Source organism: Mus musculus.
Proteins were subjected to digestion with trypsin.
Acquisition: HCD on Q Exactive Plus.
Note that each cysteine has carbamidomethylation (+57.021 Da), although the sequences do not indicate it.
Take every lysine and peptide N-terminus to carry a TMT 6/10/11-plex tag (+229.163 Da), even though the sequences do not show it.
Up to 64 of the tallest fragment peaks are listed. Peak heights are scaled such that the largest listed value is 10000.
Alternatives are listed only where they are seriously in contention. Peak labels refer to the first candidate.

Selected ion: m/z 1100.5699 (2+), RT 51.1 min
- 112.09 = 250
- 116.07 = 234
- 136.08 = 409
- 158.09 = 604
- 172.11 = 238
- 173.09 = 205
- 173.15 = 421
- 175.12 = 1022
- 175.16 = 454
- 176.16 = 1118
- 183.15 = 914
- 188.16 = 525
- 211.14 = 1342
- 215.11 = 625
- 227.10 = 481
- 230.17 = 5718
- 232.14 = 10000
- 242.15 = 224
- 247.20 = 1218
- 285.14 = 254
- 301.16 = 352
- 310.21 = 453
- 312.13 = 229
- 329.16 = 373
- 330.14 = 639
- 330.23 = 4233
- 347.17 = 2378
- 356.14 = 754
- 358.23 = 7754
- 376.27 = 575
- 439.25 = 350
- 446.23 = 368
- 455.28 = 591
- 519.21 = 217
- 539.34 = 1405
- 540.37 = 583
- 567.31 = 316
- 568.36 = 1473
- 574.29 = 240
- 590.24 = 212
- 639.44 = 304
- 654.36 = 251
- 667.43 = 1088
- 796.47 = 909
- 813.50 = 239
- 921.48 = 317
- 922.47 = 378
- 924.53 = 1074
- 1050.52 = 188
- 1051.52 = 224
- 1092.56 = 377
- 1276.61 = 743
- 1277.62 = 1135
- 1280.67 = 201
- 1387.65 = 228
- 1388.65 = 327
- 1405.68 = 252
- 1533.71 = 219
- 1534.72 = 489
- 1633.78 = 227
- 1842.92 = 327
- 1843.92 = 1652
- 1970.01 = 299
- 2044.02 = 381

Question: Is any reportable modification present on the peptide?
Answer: Yes. Reportable: deamidation on N15.

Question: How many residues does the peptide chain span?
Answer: Residue count: 17.

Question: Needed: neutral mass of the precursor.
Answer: 2199.125 Da, the result of (m/z minus 1.00728) times 2.

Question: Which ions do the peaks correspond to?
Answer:
- 175.12: y_1 +R
- 232.14: y_2 +G
- 347.17: y_3 +N(+0.98)
- 446.23: y_4 +V
- 574.29: y_5 +Q
- 921.48: y_8 +YAL
- 1050.52: y_9 +E
- 1276.61: y_11 +PE
- 1533.71: y_13 +EQ
- 1842.92: y_16 +PLV
- 358.23: b_1 +Q
- 455.28: b_2 +P
- 568.36: b_3 +L
- 667.43: b_4 +V
- 796.47: b_5 +E
- 924.53: b_6 +Q
- 158.09: y_1-NH3
- 215.11: y_2-NH3
- 329.16: y_3-H2O
- 330.14: y_3-NH3
- 1387.65: y_12-NH3
- 330.23: a_1
- 540.37: a_3
- 639.44: a_4
- 183.15: PL-CO internal
- 211.14: PL internal
- 227.10: PE internal
- 242.15: LQ internal
- 310.21: PLV internal
- 356.14: PEE internal
- 439.25: PLVE internal
- 519.21: PEEY internal
- 567.31: PLVEQ internal
- 590.24: PEEYA internal
- 112.09: immonium R-NH3
- 136.08: immonium Y
- 230.17: cleaved tag
- 1051.52: y_9 M+1
- 1277.62: y_11 M+1
- 1388.65: y_12-NH3 M+1

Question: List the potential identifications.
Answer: {"QPLVEQPEEYALQVN(+0.98)GR": 0.99}